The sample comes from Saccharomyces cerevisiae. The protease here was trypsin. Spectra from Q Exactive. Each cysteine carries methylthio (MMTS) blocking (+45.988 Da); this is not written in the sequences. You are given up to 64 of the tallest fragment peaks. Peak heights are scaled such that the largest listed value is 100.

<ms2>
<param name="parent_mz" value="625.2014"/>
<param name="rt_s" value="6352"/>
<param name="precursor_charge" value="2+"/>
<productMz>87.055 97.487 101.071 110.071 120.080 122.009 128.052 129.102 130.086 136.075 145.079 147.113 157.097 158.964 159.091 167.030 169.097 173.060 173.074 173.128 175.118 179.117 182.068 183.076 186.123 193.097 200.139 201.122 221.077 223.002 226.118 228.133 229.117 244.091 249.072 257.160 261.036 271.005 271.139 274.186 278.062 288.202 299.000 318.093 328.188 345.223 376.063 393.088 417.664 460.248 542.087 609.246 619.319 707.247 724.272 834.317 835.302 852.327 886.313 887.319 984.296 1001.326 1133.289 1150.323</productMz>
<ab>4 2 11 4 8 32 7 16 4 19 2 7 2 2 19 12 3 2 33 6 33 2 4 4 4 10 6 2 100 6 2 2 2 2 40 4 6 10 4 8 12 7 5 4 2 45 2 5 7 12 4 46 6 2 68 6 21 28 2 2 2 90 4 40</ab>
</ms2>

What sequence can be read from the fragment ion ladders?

Precursor: m/z 625.2014; charge: 2+; neutral mass: 1248.388 Da.

Series: y; read from: C-terminus; start: water plus a proton (19.018):
y1 175.118: +156.100 = R
y2 274.186: +99.068 = V
y3 345.223: +71.037 = A
y4 460.248: +115.025 = D
y5 609.246: +148.998 = C(+45.99)
y6 724.272: +115.026 = D
y7 852.327: +128.055 = Q
y8 1001.326: +148.999 = C(+45.99)
y9 1150.323: +148.997 = C(+45.99)
How far from the last y ion to MH+? 99.07 = V

We match the spectrum to VCCQDCDAVR, calculated mass 1248.389 Da.

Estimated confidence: firm, 99%
Fragment assignments: 101.071 [imm(Q)] | 175.118 [y1] | 221.077 [a2] | 244.091 [int(QD)] | 249.072 [b2] | 257.160 [y2-NH3] | 271.005 [int(CC-CO)] | 274.186 [y2] | 278.062 [int(CQ)] | 299.000 [int(CC)] | 345.223 [y3] | 393.088 [int(CQD)] | 417.664 [y7-H2O^2] | 460.248 [y4] | 542.087 [int(CCQD)] | 609.246 [y5] | 707.247 [y6-NH3] | 724.272 [y6] | 834.317 [y7-H2O] | 835.302 [y7-NH3] | 852.327 [y7] | 984.296 [y8-NH3] | 1001.326 [y8] | 1133.289 [y9-NH3] | 1150.323 [y9]